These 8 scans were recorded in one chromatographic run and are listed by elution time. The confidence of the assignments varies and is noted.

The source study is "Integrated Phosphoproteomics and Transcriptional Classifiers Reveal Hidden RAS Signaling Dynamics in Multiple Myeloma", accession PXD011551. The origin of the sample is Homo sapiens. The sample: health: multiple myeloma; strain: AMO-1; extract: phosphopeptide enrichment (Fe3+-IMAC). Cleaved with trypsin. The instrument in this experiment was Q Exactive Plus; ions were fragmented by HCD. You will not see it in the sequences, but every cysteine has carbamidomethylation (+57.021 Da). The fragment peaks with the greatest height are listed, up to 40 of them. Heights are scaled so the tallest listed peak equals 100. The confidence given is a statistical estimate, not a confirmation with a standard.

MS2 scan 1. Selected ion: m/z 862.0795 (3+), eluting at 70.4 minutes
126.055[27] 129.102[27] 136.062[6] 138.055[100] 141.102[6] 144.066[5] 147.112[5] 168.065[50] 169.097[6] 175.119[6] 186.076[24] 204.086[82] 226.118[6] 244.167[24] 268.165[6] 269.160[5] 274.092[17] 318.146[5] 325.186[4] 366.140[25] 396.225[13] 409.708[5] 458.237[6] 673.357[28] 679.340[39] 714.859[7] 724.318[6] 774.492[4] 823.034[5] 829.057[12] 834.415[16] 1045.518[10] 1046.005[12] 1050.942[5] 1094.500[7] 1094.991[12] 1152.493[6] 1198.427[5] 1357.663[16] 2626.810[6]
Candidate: APVQPQQS(ph)PAAAPGGTDEKPSGKER with an M+1 precursor
Est. probability: 75%
Alternative assignments: APVQPQ(deam)QS(ph)PAAAPGGTDEKPSGKER 5%; APVQPQQ(deam)S(ph)PAAAPGGTDEKPSGKER 5%
Either deamidation, or the instrument picked a heavier isotope.
Marked peaks, taking the likeliest candidate:
* 141.10 = a2
* 169.10 = b2
* 175.12 = y1
* 226.12 = internal APG
* 268.17 = b3
* 325.19 = internal PVQ
* 396.23 = b4
* 673.36 = y6
* 679.34 = y13++
* 714.86 = y14++
* 834.42 = y17++
* 1045.52 = y9
* 1094.50 = y21++
* 1357.66 = y13

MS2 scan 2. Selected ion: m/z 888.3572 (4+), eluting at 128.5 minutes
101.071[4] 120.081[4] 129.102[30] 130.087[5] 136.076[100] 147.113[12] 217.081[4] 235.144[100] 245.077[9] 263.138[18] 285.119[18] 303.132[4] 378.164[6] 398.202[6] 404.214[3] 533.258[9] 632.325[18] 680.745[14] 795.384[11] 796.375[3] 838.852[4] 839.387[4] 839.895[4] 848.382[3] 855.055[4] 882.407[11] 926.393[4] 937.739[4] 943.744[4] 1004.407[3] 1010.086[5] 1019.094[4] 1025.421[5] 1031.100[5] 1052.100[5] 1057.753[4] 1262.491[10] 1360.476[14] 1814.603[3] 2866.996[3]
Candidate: YVDEENS(ph)DGETSNHRLQETS(ph)SQSYVEEQK with an M+2 precursor
Est. probability: 10%
Alternative assignments: YVDEENS(ph)DGETSNHRLQETSS(ph)QSYVEEQK with an M+2 precursor 10%; YVDEENSDGETS(ph)NHRLQETS(ph)SQSYVEEQK with an M+2 precursor 10%; YVDEENSDGETSNHRLQETS(ph)S(ph)QSYVEEQK with an M+2 precursor 10%
The peaks do not settle the modification site.
Marked peaks, taking the likeliest candidate:
* 101.07 = immonium Q
* 129.10 = y1-H2O
* 130.09 = y1-NH3
* 136.08 = immonium Y
* 147.11 = y1
* 217.08 = internal DE-CO
* 235.14 = a2
* 245.08 = internal DE
* 263.14 = b2
* 285.12 = internal TSN-H2O
* 303.13 = internal TSN
* 378.16 = b3
* 398.20 = y6++
* 404.21 = y3
* 533.26 = y4
* 632.33 = y5
* 795.38 = y6
* 882.41 = y7
* 1057.75 = y26+++

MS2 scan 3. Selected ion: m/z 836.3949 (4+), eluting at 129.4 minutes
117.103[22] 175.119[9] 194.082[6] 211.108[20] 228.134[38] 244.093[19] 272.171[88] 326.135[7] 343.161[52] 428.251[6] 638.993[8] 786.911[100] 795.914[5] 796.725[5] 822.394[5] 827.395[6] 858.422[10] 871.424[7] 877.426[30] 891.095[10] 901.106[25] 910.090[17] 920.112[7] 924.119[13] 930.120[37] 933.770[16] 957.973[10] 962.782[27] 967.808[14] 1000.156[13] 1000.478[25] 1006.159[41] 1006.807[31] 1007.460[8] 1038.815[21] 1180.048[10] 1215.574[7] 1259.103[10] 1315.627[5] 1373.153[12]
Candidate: VQDLSAGGQGSLTDSGPERRPEGPGAQAPSS(ph)PR with an M+1 precursor
Est. probability: 70%
Alternative assignments: VQDLSAGGQGSLTDSGPERRPEGPGAQAPS(ph)SPR with an M+1 precursor 15%
The peaks do not settle the modification site.
Marked peaks, taking the likeliest candidate:
* 175.12 = y1
* 211.11 = b2-NH3
* 228.13 = b2
* 244.09 = internal QD
* 272.17 = y2
* 326.14 = b3-NH3
* 343.16 = b3
* 877.43 = y16-H2O++
* 891.10 = y26+++
* 910.09 = y27+++
* 933.77 = y28+++
* 957.97 = y19-H3PO4++
* 962.78 = y29+++
* 1000.48 = b11
* 1038.82 = y31+++
* 1315.63 = b27-H2O++

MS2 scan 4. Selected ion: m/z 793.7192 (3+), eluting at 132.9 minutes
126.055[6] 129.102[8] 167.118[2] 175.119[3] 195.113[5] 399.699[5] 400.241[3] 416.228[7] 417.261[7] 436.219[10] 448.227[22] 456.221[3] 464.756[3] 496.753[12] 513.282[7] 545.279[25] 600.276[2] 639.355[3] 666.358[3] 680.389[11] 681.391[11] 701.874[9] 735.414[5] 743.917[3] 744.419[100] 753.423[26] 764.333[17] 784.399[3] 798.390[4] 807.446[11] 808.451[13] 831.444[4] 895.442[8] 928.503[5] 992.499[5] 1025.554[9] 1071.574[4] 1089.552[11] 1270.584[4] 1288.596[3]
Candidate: TRS(ph)EPLPPSATAPPPPGPM(ox)QPR with an M+2 precursor
Est. probability: 50%
Alternative assignments: T(ph)RSEPLPPSATAPPPPGPM(ox)QPR with an M+2 precursor 35%
The peaks do not settle the modification site.
Marked peaks, taking the likeliest candidate:
* 175.12 = y1
* 399.70 = y7++
* 416.23 = y8-CH4SO++
* 448.23 = y8++
* 456.22 = b4-H3PO4
* 464.76 = y9-CH4SO++
* 496.75 = y9++
* 513.28 = y10-CH4SO++
* 545.28 = y10++
* 600.28 = b11-H2O++
* 666.36 = b6-H3PO4
* 764.33 = b6
* 798.39 = y7
* 831.44 = y8-CH4SO
* 895.44 = y8
* 928.50 = y9-CH4SO
* 992.50 = y9
* 1025.55 = y10-CH4SO
* 1089.55 = y10
* 1270.58 = b12-H2O
* 1288.60 = b12

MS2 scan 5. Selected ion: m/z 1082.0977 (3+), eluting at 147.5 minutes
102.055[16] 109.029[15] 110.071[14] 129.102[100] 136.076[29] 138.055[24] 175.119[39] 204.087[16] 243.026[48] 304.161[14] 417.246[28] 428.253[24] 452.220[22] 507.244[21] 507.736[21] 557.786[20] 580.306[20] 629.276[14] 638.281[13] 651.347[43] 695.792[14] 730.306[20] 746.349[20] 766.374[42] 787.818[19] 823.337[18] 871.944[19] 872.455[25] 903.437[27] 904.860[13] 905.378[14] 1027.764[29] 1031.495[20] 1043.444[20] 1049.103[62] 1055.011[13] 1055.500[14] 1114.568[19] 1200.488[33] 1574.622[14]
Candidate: GLKEGM(ox)NPSYDEYADS(ph)DEDQHDAYLER with an M+1 precursor
Est. probability: 99%
Alternative assignments: none in contention
Marked peaks:
* 102.06 = immonium E
* 110.07 = immonium H
* 136.08 = immonium Y
* 175.12 = y1
* 304.16 = y2
* 417.25 = y3
* 428.25 = b4
* 452.22 = y7++
* 507.24 = y8-H2O++
* 507.74 = y8-NH3++
* 580.31 = y4
* 629.28 = y10-H2O++
* 638.28 = y10++
* 651.35 = y5
* 695.79 = y11++
* 730.31 = y12-H3PO4++
* 746.35 = b7
* 766.37 = y6
* 787.82 = y13-H3PO4++
* 823.34 = y14-H3PO4++
* 903.44 = y7
* 904.86 = y15-H3PO4++
* 1031.50 = y8
* 1049.10 = parent-H3PO4+++
* 1200.49 = y20-H3PO4++
* 1574.62 = y13-H3PO4

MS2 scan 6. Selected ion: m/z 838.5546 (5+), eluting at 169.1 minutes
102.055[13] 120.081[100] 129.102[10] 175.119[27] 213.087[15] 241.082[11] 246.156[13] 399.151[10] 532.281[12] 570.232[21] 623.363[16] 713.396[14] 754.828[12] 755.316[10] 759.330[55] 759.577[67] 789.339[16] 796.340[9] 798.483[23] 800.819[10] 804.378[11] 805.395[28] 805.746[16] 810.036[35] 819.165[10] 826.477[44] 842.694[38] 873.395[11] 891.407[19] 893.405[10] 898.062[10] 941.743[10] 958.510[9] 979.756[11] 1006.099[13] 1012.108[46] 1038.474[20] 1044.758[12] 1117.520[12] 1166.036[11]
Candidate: AVRQS(ph)VTSFPDADAFHHQVHDDDLLS(ph)SSEEECKDR with an M+1 precursor
Est. probability: 20%
Alternative assignments: AVRQS(ph)VT(ph)SFPDADAFHHQVHDDDLLSSSEEECKDR with an M+1 precursor 15%; AVRQS(ph)VTS(ph)FPDADAFHHQVHDDDLLSSSEEECKDR with an M+1 precursor 10%; AVRQS(ph)VTSFPDADAFHHQVHDDDLLSSS(ph)EEECKDR with an M+1 precursor 5%
The peaks do not settle the modification site.
Marked peaks, taking the likeliest candidate:
* 102.06 = immonium E
* 120.08 = immonium F
* 175.12 = y1
* 399.15 = internal PDAD
* 570.23 = y9++
* 623.36 = b6-H3PO4
* 754.83 = b14-NH3++
* 804.38 = b7-H2O
* 891.41 = b8-H2O
* 958.51 = b9-H3PO4
* 1038.47 = b9-H2O
* 1044.76 = y26+++

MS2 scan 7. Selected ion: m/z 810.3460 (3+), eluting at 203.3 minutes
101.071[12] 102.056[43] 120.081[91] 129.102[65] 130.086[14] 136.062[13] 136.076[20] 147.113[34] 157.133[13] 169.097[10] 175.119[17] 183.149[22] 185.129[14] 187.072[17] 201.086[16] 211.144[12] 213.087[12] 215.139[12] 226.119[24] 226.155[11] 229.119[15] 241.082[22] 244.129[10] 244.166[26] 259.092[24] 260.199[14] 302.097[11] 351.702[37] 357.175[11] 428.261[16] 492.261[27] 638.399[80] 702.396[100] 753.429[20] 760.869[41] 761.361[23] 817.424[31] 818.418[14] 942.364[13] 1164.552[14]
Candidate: GEDAEES(ph)LEEEEALDPLGIM(ox)R with an M+1 precursor
Est. probability: 90%
Alternative assignments: none in contention
Marked peaks:
* 102.06 = immonium E
* 175.12 = y1
* 187.07 = b2
* 302.10 = b3
* 351.70 = y6++
* 428.26 = y4-CH4SO
* 492.26 = y4
* 638.40 = y6-CH4SO
* 702.40 = y6
* 753.43 = y7-CH4SO
* 817.42 = y7
* 942.36 = b9-H3PO4

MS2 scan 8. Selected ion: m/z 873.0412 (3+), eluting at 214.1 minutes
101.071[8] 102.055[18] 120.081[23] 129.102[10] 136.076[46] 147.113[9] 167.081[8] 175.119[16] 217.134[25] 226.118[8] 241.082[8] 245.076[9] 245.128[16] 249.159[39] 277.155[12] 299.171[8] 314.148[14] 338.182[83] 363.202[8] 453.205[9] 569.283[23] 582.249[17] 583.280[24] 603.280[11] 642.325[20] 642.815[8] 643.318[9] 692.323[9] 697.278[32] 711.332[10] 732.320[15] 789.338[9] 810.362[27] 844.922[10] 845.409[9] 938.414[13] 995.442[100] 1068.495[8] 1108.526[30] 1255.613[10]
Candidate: YIS(ph)QEEGPLS(ph)PFLGQLDEDYR with an M+1 precursor
Est. probability: 99%
Alternative assignments: none in contention
Marked peaks:
* 101.07 = immonium Q
* 102.06 = immonium E
* 120.08 = immonium F
* 136.08 = immonium Y
* 175.12 = y1
* 217.13 = internal PF-CO
* 245.08 = internal DE
* 245.13 = internal PF
* 249.16 = a2
* 277.16 = b2
* 299.17 = internal LGQ
* 338.18 = y2
* 453.21 = y3
* 582.25 = y4
* 603.28 = b5-H3PO4
* 697.28 = y5
* 711.33 = y12-H3PO4++
* 732.32 = b6-H3PO4
* 789.34 = b7-H3PO4
* 810.36 = y6
* 844.92 = y15-H3PO4++
* 938.41 = y7
* 995.44 = y8
* 1108.53 = y9